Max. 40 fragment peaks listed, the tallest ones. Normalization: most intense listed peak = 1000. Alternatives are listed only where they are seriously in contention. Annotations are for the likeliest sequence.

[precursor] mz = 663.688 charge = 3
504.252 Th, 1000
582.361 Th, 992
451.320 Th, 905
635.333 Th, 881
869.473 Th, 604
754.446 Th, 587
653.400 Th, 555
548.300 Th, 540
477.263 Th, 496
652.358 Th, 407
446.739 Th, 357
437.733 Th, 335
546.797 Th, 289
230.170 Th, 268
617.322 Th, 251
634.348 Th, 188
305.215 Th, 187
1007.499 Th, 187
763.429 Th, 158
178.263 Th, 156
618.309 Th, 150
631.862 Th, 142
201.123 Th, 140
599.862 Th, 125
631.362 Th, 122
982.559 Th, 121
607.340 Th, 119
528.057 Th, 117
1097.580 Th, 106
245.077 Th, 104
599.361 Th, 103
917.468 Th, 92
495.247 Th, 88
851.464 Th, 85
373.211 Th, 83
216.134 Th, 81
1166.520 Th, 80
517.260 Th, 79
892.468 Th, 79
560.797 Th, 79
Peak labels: 451.320 y1 | 582.361 y2 | 653.400 y3 | 754.446 y4 | 869.473 y5 | 982.559 y6 | 1097.580 y7 | 763.429 b5 | 892.468 b6 | 446.739 b6^2+ | 1007.499 b7 | 504.252 b7^2+ | 560.797 b8^2+ | 618.309 b9^2+ | 851.464 y5-H2O | 373.211 b5-H2O^2+ | 437.733 b6-H2O^2+ | 495.247 b7-H2O^2+ | 245.077 internal-ED | 305.215 whole tag
Candidate peptides:
1) GDASK(+304.21)EDIDTAMK(+304.21), firm
Mods: a TMTpro tag on K5 and a TMTpro tag on K13
Elemental formula: C71[13C]14H143N17[15N]4O30S
Theoretical neutral mass: 1988.0382 Da
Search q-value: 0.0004
Protein match: Hydroxyacyl-coenzyme A dehydrogenase, mitochondrial (Hadh, Q61425)
Position in protein: 237-249
Measured neutral mass: 1988.042 Da
Stretches of unproven order: G1-K5

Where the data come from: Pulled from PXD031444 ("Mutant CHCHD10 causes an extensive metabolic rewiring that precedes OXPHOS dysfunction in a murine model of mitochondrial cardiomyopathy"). The sample derives from Mus musculus. Sample conditions: material: heart. The enzyme used for digestion was trypsin. Fragmentation by HCD; spectra measured on Orbitrap Fusion Lumos.